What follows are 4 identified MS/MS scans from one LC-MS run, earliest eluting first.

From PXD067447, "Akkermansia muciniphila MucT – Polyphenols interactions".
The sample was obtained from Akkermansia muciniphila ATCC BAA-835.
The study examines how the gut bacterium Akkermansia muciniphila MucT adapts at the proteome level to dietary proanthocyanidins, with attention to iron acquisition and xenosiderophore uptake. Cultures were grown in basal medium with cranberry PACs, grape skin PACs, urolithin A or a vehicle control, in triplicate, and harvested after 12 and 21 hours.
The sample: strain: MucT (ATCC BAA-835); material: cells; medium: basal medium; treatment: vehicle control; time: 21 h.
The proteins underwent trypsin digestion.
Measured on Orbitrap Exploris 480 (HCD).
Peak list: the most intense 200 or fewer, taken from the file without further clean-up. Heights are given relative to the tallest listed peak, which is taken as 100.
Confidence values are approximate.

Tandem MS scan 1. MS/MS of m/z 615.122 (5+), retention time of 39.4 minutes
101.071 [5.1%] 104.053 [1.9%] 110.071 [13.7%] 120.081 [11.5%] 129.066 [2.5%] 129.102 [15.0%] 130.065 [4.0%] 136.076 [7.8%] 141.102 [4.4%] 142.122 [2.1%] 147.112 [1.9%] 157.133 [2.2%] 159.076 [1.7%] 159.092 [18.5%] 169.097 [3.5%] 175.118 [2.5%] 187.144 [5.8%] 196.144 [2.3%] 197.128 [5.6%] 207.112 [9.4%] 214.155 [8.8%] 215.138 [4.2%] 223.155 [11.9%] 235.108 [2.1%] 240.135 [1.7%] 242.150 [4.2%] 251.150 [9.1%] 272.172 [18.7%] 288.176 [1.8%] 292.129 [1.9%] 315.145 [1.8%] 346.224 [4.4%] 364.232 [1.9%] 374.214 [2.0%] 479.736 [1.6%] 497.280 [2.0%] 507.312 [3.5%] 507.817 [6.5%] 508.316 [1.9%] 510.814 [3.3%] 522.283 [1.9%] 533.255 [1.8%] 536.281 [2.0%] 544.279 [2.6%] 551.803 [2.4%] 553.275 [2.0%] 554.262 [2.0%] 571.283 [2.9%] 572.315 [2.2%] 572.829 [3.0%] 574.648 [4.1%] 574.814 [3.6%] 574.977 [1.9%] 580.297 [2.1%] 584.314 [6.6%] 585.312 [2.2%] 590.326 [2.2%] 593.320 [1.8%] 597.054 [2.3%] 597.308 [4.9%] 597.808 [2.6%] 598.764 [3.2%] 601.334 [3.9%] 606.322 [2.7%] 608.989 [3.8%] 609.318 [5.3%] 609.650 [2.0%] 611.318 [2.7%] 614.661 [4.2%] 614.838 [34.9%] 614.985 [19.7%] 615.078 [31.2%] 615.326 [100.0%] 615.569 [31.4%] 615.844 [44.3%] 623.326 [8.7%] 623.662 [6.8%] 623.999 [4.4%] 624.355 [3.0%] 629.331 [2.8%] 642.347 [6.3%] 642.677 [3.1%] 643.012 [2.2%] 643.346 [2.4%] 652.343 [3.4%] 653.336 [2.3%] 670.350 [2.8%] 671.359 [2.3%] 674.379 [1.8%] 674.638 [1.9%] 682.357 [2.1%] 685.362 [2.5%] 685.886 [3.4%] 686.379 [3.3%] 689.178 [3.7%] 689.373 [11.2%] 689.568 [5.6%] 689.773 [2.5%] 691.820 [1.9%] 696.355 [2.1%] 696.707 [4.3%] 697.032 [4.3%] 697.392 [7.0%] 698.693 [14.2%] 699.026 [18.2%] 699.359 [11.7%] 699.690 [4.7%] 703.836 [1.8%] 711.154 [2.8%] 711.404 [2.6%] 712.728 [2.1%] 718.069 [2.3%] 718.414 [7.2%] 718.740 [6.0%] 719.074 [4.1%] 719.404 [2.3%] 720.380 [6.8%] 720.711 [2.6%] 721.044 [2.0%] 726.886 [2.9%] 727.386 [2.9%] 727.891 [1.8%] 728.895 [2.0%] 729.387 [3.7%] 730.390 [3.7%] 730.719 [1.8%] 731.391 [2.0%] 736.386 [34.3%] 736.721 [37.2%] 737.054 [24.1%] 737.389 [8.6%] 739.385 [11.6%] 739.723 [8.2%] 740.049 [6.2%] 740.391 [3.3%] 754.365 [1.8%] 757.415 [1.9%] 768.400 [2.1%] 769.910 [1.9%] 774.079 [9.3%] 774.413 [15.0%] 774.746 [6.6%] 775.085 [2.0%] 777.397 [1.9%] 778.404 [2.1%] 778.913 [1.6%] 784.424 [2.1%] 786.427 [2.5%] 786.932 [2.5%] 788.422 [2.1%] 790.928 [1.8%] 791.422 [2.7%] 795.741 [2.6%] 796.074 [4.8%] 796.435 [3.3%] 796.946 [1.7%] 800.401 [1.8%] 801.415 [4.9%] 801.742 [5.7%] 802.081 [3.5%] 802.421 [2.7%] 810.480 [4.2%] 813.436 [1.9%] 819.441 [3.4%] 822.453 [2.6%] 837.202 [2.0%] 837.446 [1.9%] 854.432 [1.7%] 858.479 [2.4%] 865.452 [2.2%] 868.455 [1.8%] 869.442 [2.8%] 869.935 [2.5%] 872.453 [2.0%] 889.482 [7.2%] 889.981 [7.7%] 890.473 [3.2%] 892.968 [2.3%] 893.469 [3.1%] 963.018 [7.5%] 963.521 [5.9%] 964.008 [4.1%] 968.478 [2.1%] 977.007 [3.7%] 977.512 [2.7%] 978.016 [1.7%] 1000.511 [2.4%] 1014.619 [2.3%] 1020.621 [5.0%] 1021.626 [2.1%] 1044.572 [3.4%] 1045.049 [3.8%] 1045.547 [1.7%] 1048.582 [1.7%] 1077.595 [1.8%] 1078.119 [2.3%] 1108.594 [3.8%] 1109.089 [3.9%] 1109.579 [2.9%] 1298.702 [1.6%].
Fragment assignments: 147.11 = y1+ +K | 497.28 = y4+ +HNV | 584.31 = y5+ +S | 697.39 = y6+ +L | 810.48 = y7+ +L | 1020.62 = y9+ +PL | 510.81 = y9++ | 796.44 = y13++ | 889.48 = y15++ +GE | 593.32 = y15+++ | 963.02 = y16++ +F | 642.35 = y16+++ | 696.71 = y17+++ +Y | 720.38 = y18+++ +A | 1108.59 = y19++ +G | 739.39 = y19+++ | 801.42 = y20+++ +W | 872.45 = y23+++ +GGV | 215.14 = b2+ +LT | 571.28 = b7+ | 670.35 = b8+ +V | 129.10 = y1-H2O+ | 197.13 = b2-H2O+ | 553.28 = b7-H2O+ | 554.26 = b7-NH3+ | 652.34 = b8-H2O+ | 653.34 = b8-NH3+ | 187.14 = a2+ | 292.13 = int GAY | 315.15 = int WGA | 104.05 = Imm-M | 110.07 = Imm-H | 120.08 = Imm-F | 136.08 = Imm-Y | 159.09 = Imm-W | 585.31 = y5+ isotope | 642.68 = y16+++ isotope | 643.01 = y16+++ 2nd isotope | 643.35 = y16+++ 3rd isotope | 671.36 = b8+ isotope | 720.71 = y18+++ isotope | 721.04 = y18+++ 2nd isotope | 739.72 = y19+++ isotope | 889.98 = y15++ isotope | 963.52 = y16++ isotope | 1021.63 = y9+ isotope | 1109.09 = y19++ isotope
Rank 1: LTGANGGVWGAYFGEHRFMPLLLSHNVK (confidence 90%)
Protein match: Verru_Chthon cassette protein A (Amuc_0172, B2ULX2)
Residues: 475-502
Protein's organism: Akkermansia muciniphila

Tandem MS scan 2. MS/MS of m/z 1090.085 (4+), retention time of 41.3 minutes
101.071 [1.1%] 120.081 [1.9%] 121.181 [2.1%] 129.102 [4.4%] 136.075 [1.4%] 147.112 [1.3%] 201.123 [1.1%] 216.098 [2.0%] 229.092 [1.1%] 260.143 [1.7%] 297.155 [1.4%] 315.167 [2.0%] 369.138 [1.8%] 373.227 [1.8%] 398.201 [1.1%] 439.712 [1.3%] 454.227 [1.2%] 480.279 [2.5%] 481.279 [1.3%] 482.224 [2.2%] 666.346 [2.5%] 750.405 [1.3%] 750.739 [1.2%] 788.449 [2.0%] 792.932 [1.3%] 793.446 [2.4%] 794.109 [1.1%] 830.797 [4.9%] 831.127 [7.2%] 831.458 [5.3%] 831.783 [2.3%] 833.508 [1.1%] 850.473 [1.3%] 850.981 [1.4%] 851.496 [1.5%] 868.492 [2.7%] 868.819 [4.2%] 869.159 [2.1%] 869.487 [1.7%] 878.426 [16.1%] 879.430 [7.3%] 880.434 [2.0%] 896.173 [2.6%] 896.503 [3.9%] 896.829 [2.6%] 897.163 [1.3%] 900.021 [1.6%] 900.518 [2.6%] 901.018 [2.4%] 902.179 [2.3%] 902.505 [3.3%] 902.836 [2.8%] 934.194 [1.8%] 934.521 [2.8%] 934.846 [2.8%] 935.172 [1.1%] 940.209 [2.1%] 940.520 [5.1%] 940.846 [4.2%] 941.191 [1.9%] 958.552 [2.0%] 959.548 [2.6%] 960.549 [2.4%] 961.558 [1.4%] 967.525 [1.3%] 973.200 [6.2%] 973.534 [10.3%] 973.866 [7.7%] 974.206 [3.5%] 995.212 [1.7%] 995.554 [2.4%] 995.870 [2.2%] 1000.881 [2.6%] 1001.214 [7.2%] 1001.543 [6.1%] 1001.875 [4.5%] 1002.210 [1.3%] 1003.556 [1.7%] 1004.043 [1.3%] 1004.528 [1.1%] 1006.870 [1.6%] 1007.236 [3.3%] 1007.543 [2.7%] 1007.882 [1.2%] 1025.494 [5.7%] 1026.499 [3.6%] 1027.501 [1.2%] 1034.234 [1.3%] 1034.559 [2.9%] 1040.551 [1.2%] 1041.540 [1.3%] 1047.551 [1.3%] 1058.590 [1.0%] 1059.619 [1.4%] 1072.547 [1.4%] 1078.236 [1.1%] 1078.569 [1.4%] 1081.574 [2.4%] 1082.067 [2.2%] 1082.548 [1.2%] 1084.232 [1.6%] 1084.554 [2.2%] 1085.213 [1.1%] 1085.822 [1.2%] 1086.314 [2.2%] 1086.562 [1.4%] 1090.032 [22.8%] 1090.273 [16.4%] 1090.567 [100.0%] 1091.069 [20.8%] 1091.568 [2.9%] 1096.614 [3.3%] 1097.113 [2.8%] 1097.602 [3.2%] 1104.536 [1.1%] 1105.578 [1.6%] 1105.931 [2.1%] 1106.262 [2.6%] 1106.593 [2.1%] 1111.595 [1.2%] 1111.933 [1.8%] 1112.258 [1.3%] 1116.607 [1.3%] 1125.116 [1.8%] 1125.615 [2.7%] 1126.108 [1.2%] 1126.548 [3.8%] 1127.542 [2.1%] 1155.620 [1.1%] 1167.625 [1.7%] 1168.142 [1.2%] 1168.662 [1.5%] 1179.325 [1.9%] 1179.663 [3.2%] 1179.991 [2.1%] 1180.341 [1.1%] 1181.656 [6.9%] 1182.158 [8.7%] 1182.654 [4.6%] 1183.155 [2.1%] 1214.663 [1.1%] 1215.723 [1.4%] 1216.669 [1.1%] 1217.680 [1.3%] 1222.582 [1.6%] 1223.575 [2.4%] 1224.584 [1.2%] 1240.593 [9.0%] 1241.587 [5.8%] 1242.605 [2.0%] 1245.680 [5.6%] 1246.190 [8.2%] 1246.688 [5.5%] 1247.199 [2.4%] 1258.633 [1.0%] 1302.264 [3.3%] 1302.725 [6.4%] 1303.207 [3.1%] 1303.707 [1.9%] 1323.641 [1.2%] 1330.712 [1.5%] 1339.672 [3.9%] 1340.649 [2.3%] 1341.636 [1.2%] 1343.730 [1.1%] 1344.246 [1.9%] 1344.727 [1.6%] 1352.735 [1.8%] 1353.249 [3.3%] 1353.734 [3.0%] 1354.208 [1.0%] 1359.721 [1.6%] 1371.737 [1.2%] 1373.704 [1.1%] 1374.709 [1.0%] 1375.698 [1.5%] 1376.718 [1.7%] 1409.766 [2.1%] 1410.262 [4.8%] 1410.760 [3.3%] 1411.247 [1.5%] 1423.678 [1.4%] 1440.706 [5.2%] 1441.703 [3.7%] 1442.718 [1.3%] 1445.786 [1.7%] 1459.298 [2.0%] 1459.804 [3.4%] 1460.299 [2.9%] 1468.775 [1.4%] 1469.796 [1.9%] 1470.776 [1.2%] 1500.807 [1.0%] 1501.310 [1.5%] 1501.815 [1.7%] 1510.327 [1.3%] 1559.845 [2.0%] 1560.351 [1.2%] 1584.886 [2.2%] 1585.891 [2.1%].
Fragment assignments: 147.11 = y1+ +K | 480.28 = y4+ +SFV | 666.35 = y6+ +GE | 878.43 = y8+ +PD | 439.71 = y8++ | 1025.49 = y9+ +F | 1126.55 = y10+ +T | 1240.59 = y11+ +N | 1339.67 = y12+ +V | 1440.71 = y13+ +T | 1007.54 = y28+++ | 260.14 = b2+ +MK | 373.23 = b3+ +I | 1003.56 = b18++ | 1096.61 = b20++ +SV | 1125.12 = b21++ +G | 750.41 = b21+++ | 1181.66 = b22++ +I | 1245.68 = b23++ +Q | 830.80 = b23+++ | 868.49 = b24+++ +L | 1352.74 = b25++ +T | 902.18 = b25+++ | 1409.77 = b26++ +N | 1459.30 = b27++ +V | 973.20 = b27+++ | 1006.87 = b28+++ +T | 1111.60 = b31+++ +VNT | 129.10 = y1-H2O+ | 1222.58 = y11-H2O+ | 1223.58 = y11-NH3+ | 1423.68 = y13-NH3+ | 1167.63 = y22-H2O++ | 1116.61 = b21-NH3++ | 1343.73 = b25-H2O++ | 1500.81 = b28-H2O++ | 1085.82 = precursor-NH3++++ | 201.12 = int IS | 216.10 = int QS | 297.16 = int QSV-H2O | 315.17 = int QSV | 101.07 = Imm-Q | 120.08 = Imm-F | 481.28 = y4+ isotope | 750.74 = b21+++ isotope | 831.13 = b23+++ isotope | 831.46 = b23+++ 2nd isotope | 868.82 = b24+++ isotope | 869.16 = b24+++ 2nd isotope | 869.49 = b24+++ 3rd isotope | 879.43 = y8+ isotope | 880.43 = y8+ 2nd isotope | 973.53 = b27+++ isotope | 973.87 = b27+++ 2nd isotope | 974.21 = b27+++ 3rd isotope | 1007.88 = y28+++ isotope | 1026.50 = y9+ isotope | 1027.50 = y9+ 2nd isotope | 1097.11 = b20++ isotope | 1111.93 = b31+++ isotope | 1112.26 = b31+++ 2nd isotope | 1125.62 = b21++ isotope | 1126.11 = b21++ 2nd isotope | 1127.54 = y10+ isotope | 1182.16 = b22++ isotope | 1182.65 = b22++ 2nd isotope | 1183.16 = b22++ 3rd isotope | 1224.58 = y11-NH3+ isotope | 1241.59 = y11+ isotope | 1246.19 = b23++ isotope | 1246.69 = b23++ 2nd isotope | 1247.20 = b23++ 3rd isotope | 1410.26 = b26++ isotope | 1410.76 = b26++ 2nd isotope | 1441.70 = y13+ isotope | 1442.72 = y13+ 2nd isotope | 1459.80 = b27++ isotope | 1460.30 = b27++ 2nd isotope | 1501.31 = b28-H2O++ isotope | 1501.82 = b28-H2O++ 2nd isotope
Rank 1: MKIISGTAHRELAERIAQSVGIQLTNVTVNTFPDGESFVK (confidence 99%)
Protein match: Ribose-phosphate pyrophosphokinase (prs, B2UL20)
Residues: 1-40
Protein's organism: Akkermansia muciniphila

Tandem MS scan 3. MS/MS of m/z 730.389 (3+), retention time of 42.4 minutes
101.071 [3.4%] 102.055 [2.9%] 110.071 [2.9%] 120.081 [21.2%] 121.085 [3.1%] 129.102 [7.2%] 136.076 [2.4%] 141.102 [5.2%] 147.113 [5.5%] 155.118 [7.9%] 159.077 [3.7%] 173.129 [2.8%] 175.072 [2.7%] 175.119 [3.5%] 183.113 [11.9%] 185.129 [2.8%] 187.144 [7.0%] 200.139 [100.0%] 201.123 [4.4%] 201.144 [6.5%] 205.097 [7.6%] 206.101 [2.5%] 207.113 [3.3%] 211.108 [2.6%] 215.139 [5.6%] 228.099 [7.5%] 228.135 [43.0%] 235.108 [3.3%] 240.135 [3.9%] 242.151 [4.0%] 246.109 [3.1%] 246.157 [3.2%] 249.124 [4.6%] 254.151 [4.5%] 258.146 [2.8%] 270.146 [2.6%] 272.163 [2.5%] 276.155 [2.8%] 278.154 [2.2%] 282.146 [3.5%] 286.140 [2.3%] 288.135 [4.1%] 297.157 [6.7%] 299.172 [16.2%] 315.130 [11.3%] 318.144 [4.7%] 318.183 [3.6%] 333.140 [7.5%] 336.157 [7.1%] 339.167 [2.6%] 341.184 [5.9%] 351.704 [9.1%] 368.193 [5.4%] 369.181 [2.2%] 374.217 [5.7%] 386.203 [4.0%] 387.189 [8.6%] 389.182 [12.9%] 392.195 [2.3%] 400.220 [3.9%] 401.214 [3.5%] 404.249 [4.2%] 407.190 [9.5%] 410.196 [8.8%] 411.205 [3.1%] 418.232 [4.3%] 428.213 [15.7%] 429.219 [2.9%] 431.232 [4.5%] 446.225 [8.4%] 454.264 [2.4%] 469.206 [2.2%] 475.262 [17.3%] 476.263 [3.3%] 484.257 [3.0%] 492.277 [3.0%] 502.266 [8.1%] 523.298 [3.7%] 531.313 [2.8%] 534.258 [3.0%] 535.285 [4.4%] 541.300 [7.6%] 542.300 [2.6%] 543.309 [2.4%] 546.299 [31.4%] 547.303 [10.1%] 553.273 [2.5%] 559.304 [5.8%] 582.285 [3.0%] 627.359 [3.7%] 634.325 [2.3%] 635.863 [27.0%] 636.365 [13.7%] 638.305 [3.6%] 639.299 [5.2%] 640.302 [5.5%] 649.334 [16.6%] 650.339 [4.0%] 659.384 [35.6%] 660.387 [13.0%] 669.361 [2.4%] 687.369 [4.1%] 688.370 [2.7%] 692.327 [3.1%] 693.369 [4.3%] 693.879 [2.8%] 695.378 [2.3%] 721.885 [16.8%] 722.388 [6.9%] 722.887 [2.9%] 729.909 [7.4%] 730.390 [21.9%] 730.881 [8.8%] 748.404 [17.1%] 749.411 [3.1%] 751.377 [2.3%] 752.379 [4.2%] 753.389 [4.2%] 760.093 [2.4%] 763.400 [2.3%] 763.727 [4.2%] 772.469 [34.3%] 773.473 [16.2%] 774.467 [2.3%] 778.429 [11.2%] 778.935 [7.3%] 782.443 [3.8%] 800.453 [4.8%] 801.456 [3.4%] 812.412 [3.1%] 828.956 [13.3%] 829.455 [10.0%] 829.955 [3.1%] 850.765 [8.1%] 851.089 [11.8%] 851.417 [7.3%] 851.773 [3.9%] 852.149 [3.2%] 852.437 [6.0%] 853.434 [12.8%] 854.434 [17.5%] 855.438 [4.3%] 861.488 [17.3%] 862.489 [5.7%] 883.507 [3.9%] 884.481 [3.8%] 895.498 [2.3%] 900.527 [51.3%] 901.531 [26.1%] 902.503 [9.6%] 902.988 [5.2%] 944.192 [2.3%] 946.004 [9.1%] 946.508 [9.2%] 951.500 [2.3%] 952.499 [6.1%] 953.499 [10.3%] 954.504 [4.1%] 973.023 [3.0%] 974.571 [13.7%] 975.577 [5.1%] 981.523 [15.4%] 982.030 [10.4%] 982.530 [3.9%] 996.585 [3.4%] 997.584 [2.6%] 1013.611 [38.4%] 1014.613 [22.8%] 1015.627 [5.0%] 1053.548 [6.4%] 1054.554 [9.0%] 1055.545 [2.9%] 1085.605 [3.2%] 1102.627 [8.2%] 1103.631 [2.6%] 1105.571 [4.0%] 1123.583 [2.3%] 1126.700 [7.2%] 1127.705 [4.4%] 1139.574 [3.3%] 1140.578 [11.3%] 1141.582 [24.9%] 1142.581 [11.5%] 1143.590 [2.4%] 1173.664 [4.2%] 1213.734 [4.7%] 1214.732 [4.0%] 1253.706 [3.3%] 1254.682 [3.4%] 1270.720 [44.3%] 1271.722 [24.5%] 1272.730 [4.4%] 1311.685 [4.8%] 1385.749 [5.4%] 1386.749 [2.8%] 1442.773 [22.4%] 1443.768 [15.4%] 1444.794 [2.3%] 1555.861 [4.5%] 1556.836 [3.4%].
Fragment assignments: 147.11 = y1+ +K | 276.16 = y2+ +E | 404.25 = y3+ +K | 535.29 = y4+ +M | 649.33 = y5+ +N | 748.40 = y6+ +V | 861.49 = y7+ +L | 974.57 = y8+ +L | 1102.63 = y9+ +Q | 1173.66 = y10+ +A | 1270.72 = y11+ +P | 635.86 = y11++ | 1385.75 = y12+ +D | 693.37 = y12++ | 1442.77 = y13+ +G | 721.89 = y13++ | 1555.86 = y14+ +I | 778.43 = y14++ | 828.96 = y15++ +T | 946.00 = y17++ +SF | 981.52 = y18++ +A | 228.14 = b2+ +NI | 299.17 = b3+ +A | 386.20 = b4+ +S | 634.33 = b6+ +FT | 129.10 = y1-H2O+ | 258.15 = y2-H2O+ | 1085.61 = y9-NH3+ | 1253.71 = y11-NH3+ | 627.36 = y11-NH3++ | 211.11 = b2-NH3+ | 282.15 = b3-NH3+ | 368.19 = b4-H2O+ | 369.18 = b4-NH3+ | 200.14 = a2+ | 730.39 = precursor+++ | 159.08 = int AS | 185.13 = int IA | 187.14 = int TI-CO | 207.11 = int SF-CO | 215.14 = int TI | 235.11 = int SF | 242.15 = int QL | 249.12 = int FT | 254.15 = int IAS-H2O | 272.16 = int IAS | 286.14 = int IGD | 297.16 = int PAQ | 318.14 = int SFT-H2O | 336.16 = int SFT | 387.19 = int TIGD | 407.19 = int ASFT | 101.07 = Imm-Q | 102.06 = Imm-E | 120.08 = Imm-F | 121.09 = Imm-F isotope | 201.14 = a2+ isotope | 636.37 = y11++ isotope | 650.34 = y5+ isotope | 722.39 = y13++ isotope | 722.89 = y13++ 2nd isotope | 749.41 = y6+ isotope | 778.94 = y14++ isotope | 829.46 = y15++ isotope | 829.96 = y15++ 2nd isotope | 862.49 = y7+ isotope | 946.51 = y17++ isotope | 975.58 = y8+ isotope | 982.03 = y18++ isotope | 982.53 = y18++ 2nd isotope | 1103.63 = y9+ isotope | 1271.72 = y11+ isotope | 1272.73 = y11+ 2nd isotope | 1386.75 = y12+ isotope | 1443.77 = y13+ isotope
Rank 1: NIASFTIGDPAQLLVNMKEK (confidence 90%)
Protein match: Uncharacterized protein (Amuc_1569, B2ULK3)
Residues: 83-102
Protein's organism: Akkermansia muciniphila
Apparently also in the isolation window: SSASLLQLLATQAR (2+), giving 175.07 = b2+ | 175.12 = y1+ | 246.11 = b3+ | 246.16 = y2+ | 333.14 = b4+ | 374.22 = y3+ | 446.23 = b5+ | 475.26 = y4+ | 546.30 = y5+ | 659.38 = y6+ | 687.37 = b7+ | 772.47 = y7+ | 800.45 = b8+ | 900.53 = y8+ | 1013.61 = y9+ | 1126.70 = y10+ | 1213.73 = y11+

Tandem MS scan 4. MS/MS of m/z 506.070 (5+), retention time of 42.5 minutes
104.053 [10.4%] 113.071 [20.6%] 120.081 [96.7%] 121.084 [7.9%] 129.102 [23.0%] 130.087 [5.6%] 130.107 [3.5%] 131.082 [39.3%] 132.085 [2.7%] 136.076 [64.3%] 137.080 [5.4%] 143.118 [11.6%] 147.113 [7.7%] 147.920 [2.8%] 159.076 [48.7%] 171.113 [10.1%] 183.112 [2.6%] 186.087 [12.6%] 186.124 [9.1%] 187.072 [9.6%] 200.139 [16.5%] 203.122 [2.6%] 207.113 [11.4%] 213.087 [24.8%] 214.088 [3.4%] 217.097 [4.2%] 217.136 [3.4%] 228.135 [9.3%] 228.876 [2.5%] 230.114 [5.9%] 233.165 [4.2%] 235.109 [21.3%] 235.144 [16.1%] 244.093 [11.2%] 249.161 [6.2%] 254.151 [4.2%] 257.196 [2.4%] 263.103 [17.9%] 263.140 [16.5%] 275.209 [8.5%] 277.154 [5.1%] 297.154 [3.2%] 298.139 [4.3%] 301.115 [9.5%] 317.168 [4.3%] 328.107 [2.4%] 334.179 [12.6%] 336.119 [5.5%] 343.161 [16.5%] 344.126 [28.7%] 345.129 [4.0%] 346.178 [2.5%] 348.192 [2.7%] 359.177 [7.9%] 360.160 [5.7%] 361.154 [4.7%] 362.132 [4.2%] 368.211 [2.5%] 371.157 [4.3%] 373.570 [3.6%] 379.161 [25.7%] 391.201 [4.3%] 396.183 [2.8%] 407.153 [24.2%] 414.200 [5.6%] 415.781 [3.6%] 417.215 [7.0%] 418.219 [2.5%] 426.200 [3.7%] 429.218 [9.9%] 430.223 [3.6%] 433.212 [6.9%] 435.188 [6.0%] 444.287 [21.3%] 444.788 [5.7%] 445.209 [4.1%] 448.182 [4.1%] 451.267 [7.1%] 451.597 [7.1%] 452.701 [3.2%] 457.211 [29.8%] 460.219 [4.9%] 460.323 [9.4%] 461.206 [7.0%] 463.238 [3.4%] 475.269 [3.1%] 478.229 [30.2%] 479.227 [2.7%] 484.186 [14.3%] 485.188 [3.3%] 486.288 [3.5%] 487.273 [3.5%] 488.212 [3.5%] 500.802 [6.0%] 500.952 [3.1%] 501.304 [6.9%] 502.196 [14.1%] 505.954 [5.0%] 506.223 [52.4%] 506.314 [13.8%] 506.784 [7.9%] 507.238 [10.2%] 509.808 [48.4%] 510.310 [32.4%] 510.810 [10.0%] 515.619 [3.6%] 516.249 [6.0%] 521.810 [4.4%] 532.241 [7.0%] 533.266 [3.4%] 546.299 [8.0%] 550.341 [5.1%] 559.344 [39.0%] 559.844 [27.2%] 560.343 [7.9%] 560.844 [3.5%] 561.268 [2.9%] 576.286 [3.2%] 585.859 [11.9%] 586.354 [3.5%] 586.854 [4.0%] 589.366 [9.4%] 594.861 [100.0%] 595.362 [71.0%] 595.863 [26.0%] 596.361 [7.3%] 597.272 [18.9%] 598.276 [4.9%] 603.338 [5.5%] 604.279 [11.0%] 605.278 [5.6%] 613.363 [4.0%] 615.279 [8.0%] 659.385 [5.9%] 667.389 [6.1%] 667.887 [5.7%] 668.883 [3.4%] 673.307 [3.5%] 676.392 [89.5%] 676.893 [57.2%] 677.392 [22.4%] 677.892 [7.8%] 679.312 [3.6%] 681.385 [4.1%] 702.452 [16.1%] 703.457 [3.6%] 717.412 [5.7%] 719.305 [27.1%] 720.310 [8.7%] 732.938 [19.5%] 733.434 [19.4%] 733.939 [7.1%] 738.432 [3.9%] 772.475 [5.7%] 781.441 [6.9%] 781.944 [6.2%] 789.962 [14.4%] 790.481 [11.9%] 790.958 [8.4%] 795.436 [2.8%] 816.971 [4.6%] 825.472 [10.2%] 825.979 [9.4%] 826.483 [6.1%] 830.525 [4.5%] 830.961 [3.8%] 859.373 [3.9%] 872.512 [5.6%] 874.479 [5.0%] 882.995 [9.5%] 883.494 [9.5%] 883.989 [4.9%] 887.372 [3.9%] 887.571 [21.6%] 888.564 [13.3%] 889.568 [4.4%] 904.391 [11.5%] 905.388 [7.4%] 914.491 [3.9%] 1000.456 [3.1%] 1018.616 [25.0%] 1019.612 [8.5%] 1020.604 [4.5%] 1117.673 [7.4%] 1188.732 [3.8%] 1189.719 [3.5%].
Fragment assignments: 147.11 = y1+ +K | 275.21 = y2+ +K | 460.32 = y4+ +GK | 589.37 = y5+ +E | 702.45 = y6+ +L | 415.78 = y7++ +K | 887.57 = y8+ +G | 444.29 = y8++ | 1018.62 = y9+ +M | 509.81 = y9++ | 1117.67 = y10+ +V | 559.34 = y10++ | 1188.73 = y11+ +A | 594.86 = y11++ | 676.39 = y12++ +Y | 451.27 = y12+++ | 732.94 = y13++ +L | 789.96 = y14++ +N | 825.47 = y15++ +A | 883.00 = y16++ +D | 159.08 = b2+ +GT | 371.16 = b4+ +PD | 502.20 = b5+ +M | 615.28 = b6+ +L | 129.10 = y1-H2O+ | 130.09 = y1-NH3+ | 257.20 = y2-H2O+ | 500.80 = y9-H2O++ | 501.30 = y9-NH3++ | 550.34 = y10-H2O++ | 585.86 = y11-H2O++ | 667.39 = y12-H2O++ | 781.44 = y14-NH3++ | 816.97 = y15-NH3++ | 874.48 = y16-NH3++ | 484.19 = b5-H2O+ | 597.27 = b6-H2O+ | 859.37 = b8-H2O+ | 131.08 = a2+ | 228.14 = a3+ | 343.16 = a4+ | 143.12 = int AV-CO | 171.11 = int AV | 186.09 = int AN | 186.12 = int GK | 187.07 = int DA | 207.11 = int YA-CO | 213.09 = int PD | 235.11 = int YA | 249.16 = int LY-CO | 263.10 = int FD | 277.15 = int LY | 301.12 = int DAN | 334.18 = int YAV | 344.13 = int PDM | 348.19 = int LYA | 359.18 = int AVMG | 360.16 = int DML | 391.20 = int NLY | 414.20 = int DANL | 448.18 = int FDAN | 457.21 = int PDML | 604.28 = int PDMLF | 719.31 = int PDMLFD | 104.05 = Imm-M | 120.08 = Imm-F | 136.08 = Imm-Y | 121.08 = Imm-F isotope | 130.11 = y1-H2O+ isotope | 132.09 = a2+ isotope | 137.08 = Imm-Y isotope | 214.09 = int PD isotope | 345.13 = int PDM isotope | 444.79 = y8++ isotope | 485.19 = b5-H2O+ isotope | 510.31 = y9++ isotope | 510.81 = y9++ 2nd isotope | 559.84 = y10++ isotope | 560.34 = y10++ 2nd isotope | 560.84 = y10++ 3rd isotope | 595.36 = y11++ isotope | 595.86 = y11++ 2nd isotope | 596.36 = y11++ 3rd isotope | 598.28 = b6-H2O+ isotope | 605.28 = int PDMLF isotope | 667.89 = y12-H2O++ isotope | 676.89 = y12++ isotope | 677.39 = y12++ 2nd isotope | 677.89 = y12++ 3rd isotope | 703.46 = y6+ isotope | 720.31 = int PDMLFD isotope | 733.43 = y13++ isotope | 733.94 = y13++ 2nd isotope | 781.94 = y14-NH3++ isotope | 825.98 = y15++ isotope | 826.48 = y15++ 2nd isotope | 883.49 = y16++ isotope | 883.99 = y16++ 2nd isotope | 1019.61 = y9+ isotope
Rank 1: GTPDMLFDANLYAVMGKLEGKKK (confidence 99%)
Protein match: Thioredoxin domain-containing protein (Amuc_1635, B2UM11)
Residues: 344-366
Protein's organism: Akkermansia muciniphila